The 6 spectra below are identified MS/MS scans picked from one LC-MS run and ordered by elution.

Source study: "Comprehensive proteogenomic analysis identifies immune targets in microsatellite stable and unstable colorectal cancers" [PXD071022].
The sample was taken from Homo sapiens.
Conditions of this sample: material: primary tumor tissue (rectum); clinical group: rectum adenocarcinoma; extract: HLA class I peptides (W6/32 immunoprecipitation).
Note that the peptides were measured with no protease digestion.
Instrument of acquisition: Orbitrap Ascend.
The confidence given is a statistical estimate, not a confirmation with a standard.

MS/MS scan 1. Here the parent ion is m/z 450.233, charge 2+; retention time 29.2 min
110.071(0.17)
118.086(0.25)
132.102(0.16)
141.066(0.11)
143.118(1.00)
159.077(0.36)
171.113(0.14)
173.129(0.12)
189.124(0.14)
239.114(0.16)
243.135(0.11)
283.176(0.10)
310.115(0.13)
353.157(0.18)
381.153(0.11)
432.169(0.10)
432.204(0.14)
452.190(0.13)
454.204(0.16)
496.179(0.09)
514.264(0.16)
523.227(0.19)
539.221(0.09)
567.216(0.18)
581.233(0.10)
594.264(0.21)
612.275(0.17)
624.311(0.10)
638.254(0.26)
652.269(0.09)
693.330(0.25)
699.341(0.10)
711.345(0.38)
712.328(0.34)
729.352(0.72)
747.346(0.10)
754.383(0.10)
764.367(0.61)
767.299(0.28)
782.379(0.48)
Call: GLNTHTSAV (prob. 99%)
PTMs: none | Observed mass: 898.451 Da
Annotation: immonium H at 110.07, y1 at 118.09, internal-SA-18 at 141.07, a2 at 143.12, internal-SA at 159.08, b2 at 171.11, y2 at 189.12, internal-TH at 239.11, internal-NTH at 353.16, internal-NTHT at 454.20, y5 at 514.26, b6 at 624.31, b7-18 at 693.33, b7 at 711.35, y7-17 at 712.33, y7 at 729.35, a8 at 754.38, b8-18 at 764.37, b8 at 782.38

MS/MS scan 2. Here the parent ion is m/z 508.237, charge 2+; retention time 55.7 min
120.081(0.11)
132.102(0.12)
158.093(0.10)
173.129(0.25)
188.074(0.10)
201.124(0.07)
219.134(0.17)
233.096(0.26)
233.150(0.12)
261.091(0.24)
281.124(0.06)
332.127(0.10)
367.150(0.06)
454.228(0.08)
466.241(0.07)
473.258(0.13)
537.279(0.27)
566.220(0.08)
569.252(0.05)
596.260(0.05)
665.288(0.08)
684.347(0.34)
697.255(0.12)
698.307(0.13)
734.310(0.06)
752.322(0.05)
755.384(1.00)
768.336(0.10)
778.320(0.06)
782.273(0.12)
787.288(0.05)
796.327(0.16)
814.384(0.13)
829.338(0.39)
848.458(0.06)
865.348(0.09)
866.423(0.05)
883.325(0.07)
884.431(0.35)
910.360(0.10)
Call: MEAFAQRY (prob. 99%)
PTMs: none | Observed mass: 1014.459 Da
Annotation: immonium F at 120.08, a2 at 233.10, b2 at 261.09, b3 at 332.13, y3 at 466.24, y4 at 537.28, y5 at 684.35, y6 at 755.38, y7-18 at 866.42, y7 at 884.43

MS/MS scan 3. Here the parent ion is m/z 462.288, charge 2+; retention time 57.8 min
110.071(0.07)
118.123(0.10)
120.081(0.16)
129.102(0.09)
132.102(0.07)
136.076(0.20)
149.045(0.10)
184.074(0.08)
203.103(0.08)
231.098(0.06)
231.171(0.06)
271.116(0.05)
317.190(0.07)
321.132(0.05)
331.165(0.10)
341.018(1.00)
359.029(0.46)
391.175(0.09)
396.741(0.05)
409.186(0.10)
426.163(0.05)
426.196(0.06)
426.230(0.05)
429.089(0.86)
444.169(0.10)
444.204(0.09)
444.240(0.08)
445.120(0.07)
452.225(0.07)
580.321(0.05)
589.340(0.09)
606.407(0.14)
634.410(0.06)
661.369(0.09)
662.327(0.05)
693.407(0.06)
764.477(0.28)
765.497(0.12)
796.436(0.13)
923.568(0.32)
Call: SAHGVKLVL (prob. 90%)
PTMs: none | Observed mass: 922.561 Da
Annotation: immonium H at 110.07, y1 at 132.10, y2 at 231.17, b8^2 at 396.74, b5 at 452.23, b6 at 580.32, b7 at 693.41, y7 at 765.50, prec at 923.57

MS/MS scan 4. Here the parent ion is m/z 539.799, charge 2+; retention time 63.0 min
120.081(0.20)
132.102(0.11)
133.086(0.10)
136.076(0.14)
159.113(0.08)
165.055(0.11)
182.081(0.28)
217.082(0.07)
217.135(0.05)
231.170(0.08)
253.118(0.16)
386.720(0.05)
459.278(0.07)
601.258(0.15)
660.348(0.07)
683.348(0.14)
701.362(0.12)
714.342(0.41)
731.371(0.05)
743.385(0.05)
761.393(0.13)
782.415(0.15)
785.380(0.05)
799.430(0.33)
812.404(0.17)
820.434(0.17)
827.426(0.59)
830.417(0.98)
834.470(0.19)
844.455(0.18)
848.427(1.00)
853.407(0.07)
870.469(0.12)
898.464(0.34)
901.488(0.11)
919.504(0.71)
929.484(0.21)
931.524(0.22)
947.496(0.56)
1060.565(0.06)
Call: FPTRSATSVL (prob. 99%)
PTMs: none | Observed mass: 1077.583 Da
Annotation: immonium F at 120.08, y1 at 132.10, a2 at 217.14, y2 at 231.17, b6 at 660.35, b7-18 at 743.39, b7 at 761.39, a8 at 820.43, b8-18 at 830.42, y8 at 834.47, b8 at 848.43, a9 at 919.50, b9-18 at 929.48, y9 at 931.52, b9 at 947.50

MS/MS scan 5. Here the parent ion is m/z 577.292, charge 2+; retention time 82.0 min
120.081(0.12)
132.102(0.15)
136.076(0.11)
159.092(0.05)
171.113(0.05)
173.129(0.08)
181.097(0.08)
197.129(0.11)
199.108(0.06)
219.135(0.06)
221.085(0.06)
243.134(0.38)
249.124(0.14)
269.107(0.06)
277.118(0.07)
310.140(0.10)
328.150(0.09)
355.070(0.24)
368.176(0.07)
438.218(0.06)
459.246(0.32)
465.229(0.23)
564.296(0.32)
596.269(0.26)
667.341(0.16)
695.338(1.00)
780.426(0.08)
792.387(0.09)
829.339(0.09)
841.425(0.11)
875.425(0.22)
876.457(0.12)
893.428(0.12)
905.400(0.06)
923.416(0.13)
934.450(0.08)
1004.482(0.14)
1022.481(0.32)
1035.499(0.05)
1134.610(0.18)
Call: MPVHMVPTEL (prob. 99%)
PTMs: none | Observed mass: 1152.569 Da
Annotation: y1 at 132.10, internal-PT-28 at 171.11, internal-PT-18 at 181.10, internal-PV at 197.13, internal-PT at 199.11, y2-18 at 243.13, internal-HM at 269.11, internal-PTE-18 at 310.14, internal-PTE at 328.15, internal-VHM at 368.18, b8-18^2 at 438.22, y4 at 459.25, b4 at 465.23, internal-PVHMV at 564.30, b5 at 596.27, a6 at 667.34, b6 at 695.34, b7 at 792.39, b8-18 at 875.43, b9 at 1022.48

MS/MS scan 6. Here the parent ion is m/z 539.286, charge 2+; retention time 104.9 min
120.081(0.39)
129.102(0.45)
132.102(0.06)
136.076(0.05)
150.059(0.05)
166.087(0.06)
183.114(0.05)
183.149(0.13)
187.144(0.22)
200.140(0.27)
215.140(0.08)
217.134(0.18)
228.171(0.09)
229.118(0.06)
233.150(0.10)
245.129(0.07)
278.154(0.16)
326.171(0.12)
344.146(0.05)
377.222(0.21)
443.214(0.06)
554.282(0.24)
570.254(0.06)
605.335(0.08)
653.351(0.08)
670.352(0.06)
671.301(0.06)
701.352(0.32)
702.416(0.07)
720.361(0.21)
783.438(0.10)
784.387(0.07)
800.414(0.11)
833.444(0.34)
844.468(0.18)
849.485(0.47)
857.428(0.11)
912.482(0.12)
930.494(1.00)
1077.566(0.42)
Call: FPLDLDVKM (prob. 99%)
PTMs: none | Observed mass: 1076.557 Da
Annotation: immonium F at 120.08, y1 at 150.06, a2 at 217.13, internal-VK at 228.17, internal-LD at 229.12, b2 at 245.13, y2 at 278.15, internal-PLD at 326.17, internal-DLD at 344.15, y3 at 377.22, internal-DLDV at 443.21, internal-PLDLD at 554.28, y5 at 605.34, internal-PLDLDV at 653.35, b6 at 701.35, y6 at 720.36, b7 at 800.41, y7 at 833.44, y8-18 at 912.48, y8 at 930.49, prec at 1077.57